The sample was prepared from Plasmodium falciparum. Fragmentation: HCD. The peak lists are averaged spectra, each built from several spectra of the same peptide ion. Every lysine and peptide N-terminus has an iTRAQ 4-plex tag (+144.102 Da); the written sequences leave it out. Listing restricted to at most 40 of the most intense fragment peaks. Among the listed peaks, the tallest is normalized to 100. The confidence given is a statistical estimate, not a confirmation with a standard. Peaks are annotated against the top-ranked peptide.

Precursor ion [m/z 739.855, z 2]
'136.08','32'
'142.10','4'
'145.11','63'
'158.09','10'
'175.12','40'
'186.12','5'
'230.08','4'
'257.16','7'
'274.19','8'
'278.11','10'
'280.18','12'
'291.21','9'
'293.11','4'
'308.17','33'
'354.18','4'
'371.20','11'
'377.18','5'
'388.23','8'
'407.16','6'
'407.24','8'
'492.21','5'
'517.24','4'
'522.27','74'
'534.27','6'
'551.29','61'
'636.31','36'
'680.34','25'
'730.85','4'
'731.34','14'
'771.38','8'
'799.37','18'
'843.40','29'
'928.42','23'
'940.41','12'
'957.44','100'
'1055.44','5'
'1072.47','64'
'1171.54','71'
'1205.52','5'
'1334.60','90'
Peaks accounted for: [(136.08, "Y immonium"), (145.11, "tag ion"), (158.09, "y1-NH3"), (175.12, "y1"), (230.08, "int(DN)"), (257.16, "y2-NH3"), (274.19, "y2"), (278.11, "int(NY)"), (280.18, "a1"), (293.11, "int(YE)"), (308.17, "b1"), (371.20, "y3-NH3"), (377.18, "int(YNV)"), (388.23, "y3"), (407.16, "int(NYE)"), (407.24, "b2"), (492.21, "int(VDNY)"), (522.27, "b3"), (534.27, "y4-NH3"), (551.29, "y4"), (636.31, "b4"), (680.34, "y5"), (730.85, "precursor-H2O²⁺"), (731.34, "precursor-NH3²⁺"), (771.38, "a5"), (799.37, "b5"), (843.40, "y6"), (928.42, "b6"), (940.41, "y7-NH3"), (957.44, "y7"), (1055.44, "y8-NH3"), (1072.47, "y8"), (1171.54, "y9"), (1205.52, "b8")]
Top candidate: YVDNYEYNVR
How sure: 99%
Modified residues: only the fixed ones | Calculated monoisotopic mass: 1477.6959 Da | Matched intensity: 88% | Cleavages seen: 9 of 9 | Order not shown by the fragments: none